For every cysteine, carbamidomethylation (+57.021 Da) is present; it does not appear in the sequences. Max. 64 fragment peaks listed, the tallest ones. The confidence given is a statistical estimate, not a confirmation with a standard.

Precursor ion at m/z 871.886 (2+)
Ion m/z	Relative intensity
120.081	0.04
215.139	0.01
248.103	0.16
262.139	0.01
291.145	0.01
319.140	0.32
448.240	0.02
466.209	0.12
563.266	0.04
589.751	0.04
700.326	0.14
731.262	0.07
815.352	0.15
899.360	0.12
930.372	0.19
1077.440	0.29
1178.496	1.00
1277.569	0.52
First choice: [Carbamyl]-GFAFVTFDDHDSVDK, 85%
PTMs: carbamylation on the N-terminus | Chemical formula: C78H107N19O27 | Monoisotopic mass: 1741.7584 Da | Matched intensity: 94% | Backbone bonds with an ion: 11 of 14 | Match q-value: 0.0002 | Order taken from the database: G1-F2, S12-V13, D14-K15
Peaks accounted for: 1178.50: y10 | 1277.57: y11 | 319.14: b3 | 1077.44: y9 | 930.37: y8 | 248.10: b2 | 815.35: y7 | 700.33: y6 | 466.21: b4 | 589.75: y10^2+ | 563.27: y5 | 120.08: imm(F) | 448.24: y4 | 262.14: y2 | 291.15: a3

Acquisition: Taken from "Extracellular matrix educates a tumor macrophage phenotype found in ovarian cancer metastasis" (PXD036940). The biological source of the sample is Homo sapiens. Experimental condition: clinical group: ovarian cancer metastasis; extract: ECM enrichment, urea solubilization, trypsin digest. The protein sample was treated with trypsin for digestion. The instrument in this experiment was Q Exactive.